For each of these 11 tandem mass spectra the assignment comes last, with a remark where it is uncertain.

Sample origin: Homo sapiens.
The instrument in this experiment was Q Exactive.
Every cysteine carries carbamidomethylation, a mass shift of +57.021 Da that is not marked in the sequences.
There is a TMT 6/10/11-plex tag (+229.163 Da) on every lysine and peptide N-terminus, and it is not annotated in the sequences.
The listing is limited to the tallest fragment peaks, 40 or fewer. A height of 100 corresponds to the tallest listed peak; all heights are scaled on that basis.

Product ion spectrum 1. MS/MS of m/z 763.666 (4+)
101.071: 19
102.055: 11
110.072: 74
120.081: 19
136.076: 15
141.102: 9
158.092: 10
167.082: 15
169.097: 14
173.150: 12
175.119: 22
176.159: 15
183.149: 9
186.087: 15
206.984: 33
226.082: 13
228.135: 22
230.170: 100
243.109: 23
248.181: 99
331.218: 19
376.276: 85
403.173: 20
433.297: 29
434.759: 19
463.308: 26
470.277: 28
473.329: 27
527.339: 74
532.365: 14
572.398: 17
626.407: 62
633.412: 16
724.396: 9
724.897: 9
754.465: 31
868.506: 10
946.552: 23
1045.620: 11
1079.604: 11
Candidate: none found
Precursor neutral mass: 3050.635 Da

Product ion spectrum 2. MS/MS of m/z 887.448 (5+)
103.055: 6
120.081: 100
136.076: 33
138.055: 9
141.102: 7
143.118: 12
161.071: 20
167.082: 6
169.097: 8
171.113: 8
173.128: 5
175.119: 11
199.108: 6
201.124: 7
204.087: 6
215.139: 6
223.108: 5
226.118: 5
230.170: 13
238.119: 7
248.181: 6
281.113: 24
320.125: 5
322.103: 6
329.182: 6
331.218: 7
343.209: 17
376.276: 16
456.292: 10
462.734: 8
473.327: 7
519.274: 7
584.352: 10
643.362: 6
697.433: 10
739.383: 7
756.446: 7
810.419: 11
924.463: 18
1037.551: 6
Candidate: no confident match
Precursor neutral mass: 4432.204 Da

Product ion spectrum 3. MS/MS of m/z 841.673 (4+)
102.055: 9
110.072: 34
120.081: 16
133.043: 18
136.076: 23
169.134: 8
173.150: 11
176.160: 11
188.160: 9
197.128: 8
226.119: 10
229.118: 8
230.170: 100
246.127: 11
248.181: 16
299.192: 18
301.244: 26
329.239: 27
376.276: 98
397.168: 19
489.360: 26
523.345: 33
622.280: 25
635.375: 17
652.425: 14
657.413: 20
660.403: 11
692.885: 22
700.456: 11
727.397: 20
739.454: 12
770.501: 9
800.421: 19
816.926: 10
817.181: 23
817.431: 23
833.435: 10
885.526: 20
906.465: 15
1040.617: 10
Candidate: VTGGLLDRLDDS[Phospho]PDQCRDSITSYLK via the M+1 peak - confident
Calculated monoisotopic mass: 3361.6631 Da
Backbone bonds with an ion: 13 of 24
Precursor neutral mass: 3362.663 Da (M+1 peak)
Explained peaks: 230.170 whole tag, 376.276 y1, 329.239 b1, 301.244 a1, 489.360 y2, 136.076 Imm-Y, 817.431 parent-H3PO4⁴⁺ iso2, 817.181 parent-H3PO4⁴⁺ iso1, 692.885 b11²⁺, 727.397 b12-H3PO4²⁺, 657.413 b5, 885.526 b7, 800.421 y11²⁺, 133.043 Imm-C(cam), 635.375 b10²⁺, 906.465 y13²⁺, 652.425 y3, 739.454 y4, 1040.617 y7, 816.926 parent-H3PO4⁴⁺, 833.435 b14-H3PO4²⁺, 770.501 b6, 229.118 int LD

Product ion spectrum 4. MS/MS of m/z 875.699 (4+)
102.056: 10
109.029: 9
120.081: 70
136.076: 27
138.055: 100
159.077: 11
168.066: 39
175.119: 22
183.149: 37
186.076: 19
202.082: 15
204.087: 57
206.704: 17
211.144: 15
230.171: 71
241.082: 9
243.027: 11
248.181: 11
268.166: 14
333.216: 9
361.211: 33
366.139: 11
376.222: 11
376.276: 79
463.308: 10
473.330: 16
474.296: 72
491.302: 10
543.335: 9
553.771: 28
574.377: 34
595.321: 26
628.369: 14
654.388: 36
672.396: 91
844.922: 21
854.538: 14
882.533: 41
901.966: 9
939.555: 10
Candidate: no confident match
Precursor neutral mass: 3498.767 Da

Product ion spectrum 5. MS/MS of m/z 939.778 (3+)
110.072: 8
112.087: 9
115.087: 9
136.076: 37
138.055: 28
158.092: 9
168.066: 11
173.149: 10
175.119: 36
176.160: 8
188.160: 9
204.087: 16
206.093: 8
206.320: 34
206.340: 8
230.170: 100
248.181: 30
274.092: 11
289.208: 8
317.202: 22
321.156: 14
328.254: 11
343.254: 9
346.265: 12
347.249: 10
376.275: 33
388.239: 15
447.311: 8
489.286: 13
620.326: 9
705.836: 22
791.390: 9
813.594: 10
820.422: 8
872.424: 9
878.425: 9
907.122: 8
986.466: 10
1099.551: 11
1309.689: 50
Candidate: SATMGNSYGRSS[Phospho]PLLNYNTGVYR - probable; SATMGNSYGRS[Phospho]SPLLNYNTGVYR - unlikely
Calculated monoisotopic mass: 2816.3156 Da
Backbone bonds with an ion: 11 of 22
Precursor neutral mass: 2816.312 Da
Explained peaks (top candidate): 230.170 whole tag, 1309.689 y11, 136.076 Imm-Y, 175.119 y1, 317.202 b1, 705.836 b12-H3PO4²⁺, 388.239 b2, 321.156 y2-NH3, 489.286 b3, 1099.551 y9, 986.466 y8, 791.390 b6, 112.087 Imm-R-NH3, 158.092 y1-NH3, 878.425 b7, 620.326 b4, 872.424 y7, 289.208 a1, 907.122 parent-H3PO4³⁺

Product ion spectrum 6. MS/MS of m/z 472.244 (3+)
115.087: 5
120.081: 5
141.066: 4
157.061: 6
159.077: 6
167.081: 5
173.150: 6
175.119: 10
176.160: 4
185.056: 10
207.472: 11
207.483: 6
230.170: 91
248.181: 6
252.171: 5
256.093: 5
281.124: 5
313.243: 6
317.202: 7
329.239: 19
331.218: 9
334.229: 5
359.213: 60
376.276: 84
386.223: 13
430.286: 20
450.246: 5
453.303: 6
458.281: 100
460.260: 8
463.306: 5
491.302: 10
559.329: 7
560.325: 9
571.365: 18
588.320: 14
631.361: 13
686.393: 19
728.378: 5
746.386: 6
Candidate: RANDS[Phospho]ADK - probable
Calculated monoisotopic mass: 1413.7019 Da
Backbone bonds with an ion: 4 of 7
Precursor neutral mass: 1413.710 Da
Explained peaks: 230.170 whole tag, 376.276 y1, 686.393 b4, 571.365 b3, 631.361 y4-H3PO4, 491.302 y2, 746.386 y5-H3PO4

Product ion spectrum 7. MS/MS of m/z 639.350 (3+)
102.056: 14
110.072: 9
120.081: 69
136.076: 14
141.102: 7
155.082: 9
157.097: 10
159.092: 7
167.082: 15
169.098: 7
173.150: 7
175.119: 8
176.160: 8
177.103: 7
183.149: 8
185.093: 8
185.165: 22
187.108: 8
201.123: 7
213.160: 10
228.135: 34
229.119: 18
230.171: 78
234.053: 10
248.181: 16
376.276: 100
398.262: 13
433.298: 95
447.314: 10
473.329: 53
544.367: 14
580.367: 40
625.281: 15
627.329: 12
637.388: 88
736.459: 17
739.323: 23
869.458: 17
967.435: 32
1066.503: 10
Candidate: S[Phospho]VENLDVLVGFGK via the M+1 peak - confident
Calculated monoisotopic mass: 1914.0269 Da
Backbone bonds with an ion: 9 of 12
Precursor neutral mass: 1915.028 Da (M+1 peak)
Explained peaks: 376.276 y1, 433.298 y2, 637.388 y4, 230.171 whole tag, 120.081 Imm-F, 580.367 y3, 228.135 int NL, 967.435 b6, 739.323 b4, 185.165 int VL-CO, 229.119 int VE, 736.459 y5, 869.458 b6-H3PO4, 625.281 b3, 102.056 Imm-E, 398.262 b2-H3PO4, 157.097 int VG, 213.160 int VL, 1066.503 b7, 201.123 int VE-CO

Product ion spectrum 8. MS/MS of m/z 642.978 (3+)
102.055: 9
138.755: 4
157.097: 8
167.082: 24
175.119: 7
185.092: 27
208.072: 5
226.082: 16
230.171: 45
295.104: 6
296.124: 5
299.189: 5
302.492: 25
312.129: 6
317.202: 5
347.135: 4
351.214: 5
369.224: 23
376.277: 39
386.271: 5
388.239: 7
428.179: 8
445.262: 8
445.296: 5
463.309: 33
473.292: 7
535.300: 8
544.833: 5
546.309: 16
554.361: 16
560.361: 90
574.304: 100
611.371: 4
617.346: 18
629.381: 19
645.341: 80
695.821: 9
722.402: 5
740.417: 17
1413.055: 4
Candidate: SAGEAPSENQS[Phospho]PSK - probable
Calculated monoisotopic mass: 1925.9137 Da
Backbone bonds with an ion: 8 of 13
Precursor neutral mass: 1925.912 Da
Explained peaks: 574.304 b4, 560.361 y3, 645.341 b5, 230.171 whole tag, 376.277 y1, 463.309 y2, 185.092 int PS, 167.082 int PS-H2O, 629.381 y4-H3PO4, 617.346 a5, 546.309 a4, 102.055 Imm-E, 445.262 b3, 428.179 int PSEN, 157.097 int PS-CO, 388.239 b2, 317.202 b1, 445.296 y2-H2O

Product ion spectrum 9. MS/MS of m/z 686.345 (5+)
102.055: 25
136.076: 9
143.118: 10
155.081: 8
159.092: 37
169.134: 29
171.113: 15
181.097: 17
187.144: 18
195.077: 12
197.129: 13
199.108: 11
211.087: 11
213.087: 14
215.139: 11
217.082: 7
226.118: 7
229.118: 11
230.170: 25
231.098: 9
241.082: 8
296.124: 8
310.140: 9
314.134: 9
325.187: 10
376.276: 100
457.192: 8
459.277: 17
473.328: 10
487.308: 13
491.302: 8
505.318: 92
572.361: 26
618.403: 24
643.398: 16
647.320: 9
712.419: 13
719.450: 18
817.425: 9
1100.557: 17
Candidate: not identified
Precursor neutral mass: 3426.689 Da

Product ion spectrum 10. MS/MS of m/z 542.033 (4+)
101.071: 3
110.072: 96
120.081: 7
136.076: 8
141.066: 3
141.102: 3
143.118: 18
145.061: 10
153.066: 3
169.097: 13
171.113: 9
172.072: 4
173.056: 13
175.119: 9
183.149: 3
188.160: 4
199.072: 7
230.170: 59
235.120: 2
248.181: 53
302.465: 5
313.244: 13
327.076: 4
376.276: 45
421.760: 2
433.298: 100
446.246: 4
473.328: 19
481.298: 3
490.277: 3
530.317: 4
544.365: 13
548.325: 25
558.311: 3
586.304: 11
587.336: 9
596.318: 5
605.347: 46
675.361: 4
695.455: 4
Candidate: EKGS[Phospho]FSDTGLGDGK - probable; EKGSFS[Phospho]DTGLGDGK - unlikely
Calculated monoisotopic mass: 2164.1022 Da
Backbone bonds with an ion: 4 of 13
Precursor neutral mass: 2164.103 Da
Explained peaks (top candidate): 433.298 y2, 230.170 whole tag, 605.347 y4, 376.276 y1, 548.325 y3, 587.336 y4-H2O, 120.081 Imm-F, 596.318 b7-H3PO4²⁺, 530.317 y3-H2O, 675.361 b9-H3PO4²⁺, 421.760 b4-H3PO4²⁺

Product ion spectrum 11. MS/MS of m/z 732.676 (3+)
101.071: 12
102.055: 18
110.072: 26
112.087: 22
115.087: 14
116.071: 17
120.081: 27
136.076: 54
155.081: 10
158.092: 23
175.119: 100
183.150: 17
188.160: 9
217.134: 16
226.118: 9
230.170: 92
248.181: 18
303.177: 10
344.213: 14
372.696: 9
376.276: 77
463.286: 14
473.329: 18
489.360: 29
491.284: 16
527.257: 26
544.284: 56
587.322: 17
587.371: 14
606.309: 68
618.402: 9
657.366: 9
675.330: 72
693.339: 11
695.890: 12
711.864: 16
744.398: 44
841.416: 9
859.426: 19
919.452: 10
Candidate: no peptide assigned
Precursor neutral mass: 2195.006 Da